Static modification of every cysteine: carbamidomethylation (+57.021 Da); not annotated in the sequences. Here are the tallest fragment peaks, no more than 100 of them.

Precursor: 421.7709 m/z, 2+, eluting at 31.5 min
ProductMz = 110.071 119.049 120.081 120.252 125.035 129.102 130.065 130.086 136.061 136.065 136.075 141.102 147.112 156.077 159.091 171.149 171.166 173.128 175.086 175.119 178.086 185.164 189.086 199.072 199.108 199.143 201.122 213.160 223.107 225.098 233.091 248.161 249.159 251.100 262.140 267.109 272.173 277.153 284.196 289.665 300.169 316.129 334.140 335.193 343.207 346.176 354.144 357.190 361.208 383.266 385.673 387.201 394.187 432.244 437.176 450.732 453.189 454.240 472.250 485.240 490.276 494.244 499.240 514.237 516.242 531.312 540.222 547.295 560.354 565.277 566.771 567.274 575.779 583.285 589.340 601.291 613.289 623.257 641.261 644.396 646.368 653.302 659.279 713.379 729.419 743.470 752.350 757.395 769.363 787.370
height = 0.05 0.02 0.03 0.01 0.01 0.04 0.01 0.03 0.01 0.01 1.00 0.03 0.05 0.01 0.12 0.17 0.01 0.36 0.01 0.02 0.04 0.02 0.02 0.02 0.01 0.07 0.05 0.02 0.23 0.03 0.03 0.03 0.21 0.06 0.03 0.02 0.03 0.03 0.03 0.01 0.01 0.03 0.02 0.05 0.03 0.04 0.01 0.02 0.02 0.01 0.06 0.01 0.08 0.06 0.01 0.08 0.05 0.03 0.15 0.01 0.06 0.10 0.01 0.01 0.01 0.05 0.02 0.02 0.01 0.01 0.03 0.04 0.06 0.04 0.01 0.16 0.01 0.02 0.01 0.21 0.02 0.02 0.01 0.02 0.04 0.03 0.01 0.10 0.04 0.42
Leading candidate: VVLVAVDK
Estimated confidence: 0.90
Modified residues: none | Molecular formula: C39H71N9O11 | Matched intensity: 14% | Backbone bonds with an ion: 7 of 7 | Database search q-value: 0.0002 | Protein's organism: Homo sapiens
Peak labels: 147.112 [y1], 262.140 [y2], 361.208 [y3], 432.244 [y4], 531.312 [y5], 644.396 [y6], 743.470 [y7], 199.143 [b2], 129.102 [y1-18], 130.086 [y1-17], 171.149 [a2]
Looks chimeric with: IYSLWEHSTK (3+, m/z 421.88): 248.161 [y2], 277.153 [b2], 335.193 [y3], 472.250 [y4], 601.291 [y5], 787.370 [y6]

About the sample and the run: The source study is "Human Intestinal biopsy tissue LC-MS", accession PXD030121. Source species: Homo sapiens. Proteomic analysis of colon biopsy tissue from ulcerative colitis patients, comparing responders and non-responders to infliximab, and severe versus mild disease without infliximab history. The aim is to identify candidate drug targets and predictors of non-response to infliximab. Recorded for this sample: material: colon biopsy tissue; clinical group: severe ulcerative colitis; treatment: none (no infliximab history). The sample was digested using trypsin. Acquisition details: instrument Orbitrap Exploris 480, fragmentation HCD.